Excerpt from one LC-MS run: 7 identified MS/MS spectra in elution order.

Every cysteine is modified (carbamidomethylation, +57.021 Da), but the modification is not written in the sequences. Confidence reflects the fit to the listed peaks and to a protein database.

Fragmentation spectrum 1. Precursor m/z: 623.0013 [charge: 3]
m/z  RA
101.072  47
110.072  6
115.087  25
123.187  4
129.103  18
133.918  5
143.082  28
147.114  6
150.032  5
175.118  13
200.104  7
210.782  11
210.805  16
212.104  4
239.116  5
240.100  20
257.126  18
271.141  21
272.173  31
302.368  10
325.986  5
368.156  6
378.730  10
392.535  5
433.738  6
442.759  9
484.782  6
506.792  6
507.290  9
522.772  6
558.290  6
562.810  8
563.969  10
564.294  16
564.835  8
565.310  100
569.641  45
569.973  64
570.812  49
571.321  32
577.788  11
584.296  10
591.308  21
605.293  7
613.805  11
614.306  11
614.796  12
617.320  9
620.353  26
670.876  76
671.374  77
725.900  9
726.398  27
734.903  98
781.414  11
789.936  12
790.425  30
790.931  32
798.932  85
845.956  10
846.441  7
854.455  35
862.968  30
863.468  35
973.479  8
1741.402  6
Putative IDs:
1. AAQQQTVQQQPLAGSRR: confident, 99%
Bond coverage: 10 of 16 | Organism: Homo sapiens
Identified fragments:
101.07,immonium Q
115.09,a2
143.08,b2
175.12,y1
200.10,int(AQ)
257.13,int(QQ)
271.14,b3
378.73,y7^2
442.76,y8^2
506.79,y9^2
570.81,y10^2
617.32,parent-17^3
620.35,y11^2
670.88,y12^2
671.37,y12^2 13C
725.90,y13-18^2
726.40,y13-17^2
734.90,y13^2
789.94,y14-18^2
790.43,y14-17^2
790.93,y14-17^2 13C
798.93,y14^2
854.46,y15-17^2
862.97,y15^2
863.47,y15^2 13C

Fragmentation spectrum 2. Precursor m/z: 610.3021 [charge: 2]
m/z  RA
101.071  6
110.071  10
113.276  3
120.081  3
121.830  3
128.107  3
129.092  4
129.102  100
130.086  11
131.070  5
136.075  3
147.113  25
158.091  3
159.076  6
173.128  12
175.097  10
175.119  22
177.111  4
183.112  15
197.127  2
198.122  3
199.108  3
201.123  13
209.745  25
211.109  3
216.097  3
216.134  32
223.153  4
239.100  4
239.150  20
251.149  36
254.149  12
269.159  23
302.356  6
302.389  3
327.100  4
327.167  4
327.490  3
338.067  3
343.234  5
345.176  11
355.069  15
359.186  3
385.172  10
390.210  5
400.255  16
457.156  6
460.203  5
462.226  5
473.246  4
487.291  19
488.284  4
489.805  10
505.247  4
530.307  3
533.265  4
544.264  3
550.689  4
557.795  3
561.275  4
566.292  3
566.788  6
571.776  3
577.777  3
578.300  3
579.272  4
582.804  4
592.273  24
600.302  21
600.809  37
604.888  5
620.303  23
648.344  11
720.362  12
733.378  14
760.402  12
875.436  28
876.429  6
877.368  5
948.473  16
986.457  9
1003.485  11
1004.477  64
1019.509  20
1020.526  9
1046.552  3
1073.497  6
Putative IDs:
1. SKEN(deam)CISGPVK: confident, 99%
Bond coverage: 8 of 10 | Organism: Homo sapiens
Identified fragments:
129.10,y1-18
130.09,y1-17
147.11,y1
198.12,b2-18
199.11,b2-17
216.13,b2
254.15,int(GPV)
327.17,b3-18
343.23,y3
345.18,b3
400.26,y4
460.20,b4
487.29,y5
566.79,y10^2
760.40,y7
875.44,y8
877.37,b8
986.46,y9-18
1004.48,y9
1073.50,b10

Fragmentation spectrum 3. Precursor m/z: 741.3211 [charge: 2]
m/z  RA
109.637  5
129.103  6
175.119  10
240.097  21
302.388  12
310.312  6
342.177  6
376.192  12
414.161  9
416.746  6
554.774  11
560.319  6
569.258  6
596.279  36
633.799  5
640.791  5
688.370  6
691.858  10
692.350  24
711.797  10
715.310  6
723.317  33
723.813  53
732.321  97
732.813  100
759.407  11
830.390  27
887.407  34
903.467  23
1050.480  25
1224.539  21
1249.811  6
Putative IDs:
1. (ac)-QSSSYGPHGYGSGR: confident, 99%
Bond coverage: 8 of 13 | Organism: Homo sapiens
Identified fragments:
175.12,y1
240.10,b2-18
376.19,y4
414.16,b4-18
569.26,y11^2
596.28,y6
732.32,parent-18^2
732.81,parent-17^2
830.39,y8
887.41,y9
1050.48,y10
1224.54,y12

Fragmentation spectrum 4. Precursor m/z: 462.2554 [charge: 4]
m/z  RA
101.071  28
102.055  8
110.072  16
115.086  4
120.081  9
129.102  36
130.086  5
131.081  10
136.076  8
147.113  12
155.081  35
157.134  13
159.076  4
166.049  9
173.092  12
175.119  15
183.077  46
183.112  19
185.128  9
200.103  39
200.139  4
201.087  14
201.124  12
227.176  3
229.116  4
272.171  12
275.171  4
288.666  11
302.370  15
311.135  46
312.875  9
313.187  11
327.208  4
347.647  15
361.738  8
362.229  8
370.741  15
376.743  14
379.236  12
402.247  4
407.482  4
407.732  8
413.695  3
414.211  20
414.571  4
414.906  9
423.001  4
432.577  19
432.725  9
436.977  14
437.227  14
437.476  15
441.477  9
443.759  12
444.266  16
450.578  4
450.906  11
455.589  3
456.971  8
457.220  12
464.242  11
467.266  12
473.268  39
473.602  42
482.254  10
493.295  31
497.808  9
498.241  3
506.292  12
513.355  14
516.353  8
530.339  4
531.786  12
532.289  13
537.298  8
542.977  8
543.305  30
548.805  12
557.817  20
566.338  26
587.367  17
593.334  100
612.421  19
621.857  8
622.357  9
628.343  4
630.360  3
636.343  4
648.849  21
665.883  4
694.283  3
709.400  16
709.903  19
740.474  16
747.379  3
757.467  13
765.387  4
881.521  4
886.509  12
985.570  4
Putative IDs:
1. EAQVSAQHLEVHLKQK picked at isotope +1: fairly confident, 90%
Bond coverage: 13 of 15 | Organism: Homo sapiens
Identified fragments:
101.07,immonium Q
102.06,a1
110.07,immonium H
129.10,y1-18
130.09,y1-17
147.11,y1
173.09,a2
183.08,b2-18
201.09,b2
275.17,y2
311.14,b3-18
327.21,y5^2
376.74,y6^2
473.27,y12^3
473.60,y12^3 13C
497.81,y8^2
506.29,y13^3
516.35,y4
557.82,y9-17^2
566.34,y9^2
621.86,y10-17^2
622.36,y10-17^2 13C
630.36,y10^2
665.88,y11^2
709.40,y12^2
709.90,y12^2 13C
881.52,y7

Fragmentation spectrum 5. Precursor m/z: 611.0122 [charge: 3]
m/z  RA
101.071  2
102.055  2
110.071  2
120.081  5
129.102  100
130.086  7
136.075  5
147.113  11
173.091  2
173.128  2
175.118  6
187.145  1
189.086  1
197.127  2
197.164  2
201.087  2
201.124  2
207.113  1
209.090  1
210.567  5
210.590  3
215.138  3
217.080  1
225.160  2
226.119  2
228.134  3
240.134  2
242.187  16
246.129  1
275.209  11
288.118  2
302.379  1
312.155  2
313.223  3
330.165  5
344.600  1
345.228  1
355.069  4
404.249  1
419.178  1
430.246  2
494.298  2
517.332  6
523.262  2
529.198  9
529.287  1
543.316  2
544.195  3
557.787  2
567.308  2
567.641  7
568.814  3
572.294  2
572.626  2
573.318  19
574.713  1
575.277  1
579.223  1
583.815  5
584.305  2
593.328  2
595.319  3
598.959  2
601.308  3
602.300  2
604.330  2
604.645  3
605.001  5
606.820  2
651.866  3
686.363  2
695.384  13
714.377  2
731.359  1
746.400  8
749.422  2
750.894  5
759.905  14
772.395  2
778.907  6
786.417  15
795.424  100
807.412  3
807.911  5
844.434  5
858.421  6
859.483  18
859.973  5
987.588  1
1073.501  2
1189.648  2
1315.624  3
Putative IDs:
1. LKAESLSDKLNDLEKK: confident, 99%
Bond coverage: 13 of 15 | Organism: Homo sapiens
Identified fragments:
102.06,immonium E
129.10,y1-18
130.09,y1-17
147.11,y1
173.09,int(AE-28)
173.13,int(SL-28)
189.09,int(ES-28)
201.09,int(AE)
201.12,int(SL)
217.08,int(ES)
225.16,b2-17
228.13,int(LN)
242.19,b2
275.21,y2
288.12,int(AES)
312.16,int(ESL-18)
313.22,b3
330.17,int(ESL)
404.25,y3
430.25,y7^2
494.30,y8^2
517.33,y4
543.32,b10^2
573.32,y15^3
595.32,y10^2
605.00,parent-18^3
651.87,y11^2
695.38,y12^2
714.38,b13^2
746.40,y6
750.89,y13-18^2
759.91,y13^2
778.91,b14^2
786.42,y14-18^2
795.42,y14^2
844.43,b8
859.48,y7
987.59,y8
1189.65,y10

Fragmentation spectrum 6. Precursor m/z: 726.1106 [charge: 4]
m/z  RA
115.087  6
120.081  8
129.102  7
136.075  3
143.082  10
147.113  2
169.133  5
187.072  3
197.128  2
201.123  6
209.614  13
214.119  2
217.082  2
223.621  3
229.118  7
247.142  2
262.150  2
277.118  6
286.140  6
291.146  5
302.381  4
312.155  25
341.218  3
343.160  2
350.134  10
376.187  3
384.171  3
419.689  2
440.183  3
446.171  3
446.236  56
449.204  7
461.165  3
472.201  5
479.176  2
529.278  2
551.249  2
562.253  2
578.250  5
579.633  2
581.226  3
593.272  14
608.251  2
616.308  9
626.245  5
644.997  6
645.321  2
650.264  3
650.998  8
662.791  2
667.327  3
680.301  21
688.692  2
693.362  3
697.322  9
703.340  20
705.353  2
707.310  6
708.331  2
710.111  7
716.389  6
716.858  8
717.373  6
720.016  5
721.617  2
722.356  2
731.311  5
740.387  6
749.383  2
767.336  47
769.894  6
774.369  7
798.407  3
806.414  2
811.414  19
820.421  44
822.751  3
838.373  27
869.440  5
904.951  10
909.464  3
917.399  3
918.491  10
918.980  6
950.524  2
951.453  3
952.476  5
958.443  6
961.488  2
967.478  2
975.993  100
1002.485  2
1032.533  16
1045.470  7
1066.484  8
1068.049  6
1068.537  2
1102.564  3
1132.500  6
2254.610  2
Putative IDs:
1. AAAEEPRGGLKIESETPVDLASSM(ox)PSSR: confident, 99%
Bond coverage: 16 of 27 | Organism: Homo sapiens
Identified fragments:
115.09,a2
143.08,b2
169.13,int(PV-28)
197.13,int(PV)
201.12,int(DL-28)
214.12,b3
217.08,int(ES)
223.62,y4^2
229.12,int(DL)
262.15,y2
312.16,int(PVD)
343.16,b4
384.17,y7^2
419.69,y8^2
446.24,y4
472.20,b5
551.25,b6-18
579.63,b17^3
593.27,y5
616.31,y6-64
651.00,b19^3
680.30,y6
688.69,b20^3
703.34,y7-64
708.33,b7-17
710.11,parent-64^4
721.62,parent-18^4
767.34,y7
769.89,b15^2
774.37,y8-64
811.41,b16-18^2
820.42,b16^2
838.37,y8
909.46,b18-18^2
951.45,y9
952.48,b10
967.48,b19-17^2
975.99,b19^2
1002.49,y10-64
1032.53,b20^2
1066.48,y10
1068.05,b21^2
1102.56,b22-18^2

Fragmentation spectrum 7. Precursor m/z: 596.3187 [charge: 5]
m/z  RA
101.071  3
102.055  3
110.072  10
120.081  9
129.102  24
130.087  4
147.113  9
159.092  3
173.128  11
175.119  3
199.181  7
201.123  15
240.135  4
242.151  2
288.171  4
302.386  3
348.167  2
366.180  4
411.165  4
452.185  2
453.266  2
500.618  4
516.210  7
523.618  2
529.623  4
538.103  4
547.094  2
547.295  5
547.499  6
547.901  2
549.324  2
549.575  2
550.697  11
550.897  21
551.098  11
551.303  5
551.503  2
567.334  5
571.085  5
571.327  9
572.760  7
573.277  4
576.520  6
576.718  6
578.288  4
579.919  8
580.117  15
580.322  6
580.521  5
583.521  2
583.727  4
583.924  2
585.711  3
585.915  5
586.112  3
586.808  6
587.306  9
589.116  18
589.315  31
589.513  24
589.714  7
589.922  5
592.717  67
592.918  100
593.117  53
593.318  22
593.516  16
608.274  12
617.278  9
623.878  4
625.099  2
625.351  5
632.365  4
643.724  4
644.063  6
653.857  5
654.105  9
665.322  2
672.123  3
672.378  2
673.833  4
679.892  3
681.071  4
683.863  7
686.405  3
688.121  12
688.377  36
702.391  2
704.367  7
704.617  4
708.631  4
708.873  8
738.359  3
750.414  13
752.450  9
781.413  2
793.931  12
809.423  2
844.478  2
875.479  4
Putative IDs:
1. EVHDSESHQLALQKEILM(ox)LKDKLEK: fairly confident, 90%
Bond coverage: 11 of 24 | Organism: Homo sapiens
Identified fragments:
101.07,immonium Q
102.06,a1
110.07,immonium H
129.10,y1-18
130.09,y1-17
147.11,y1
201.12,a2
348.17,b3-18
366.18,b3
452.19,b8-18^2
516.21,b9-18^2
550.70,y23^5
550.90,y23^5 13C
551.10,y23^5 13C2
551.30,y23^5 13C3
567.33,y9^2
572.76,b10-18^2
583.52,parent-64^5
583.73,parent-64^5 13C
583.92,parent-64^5 13C2
592.72,parent-18^5
592.92,parent-17^5
593.12,parent-17^5 13C
593.32,parent-17^5 13C2
593.52,parent-17^5 13C3
608.27,b11-18^2
617.28,b11^2
623.88,y10^2
632.37,y5
643.72,y16^3
644.06,y16^3 13C
673.83,b12^2
679.89,y11-17^2
686.41,y17^3
752.45,y12^2

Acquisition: The specimen is from Homo sapiens. Proteins were subjected to digestion with trypsin. Fragmentation | HCD.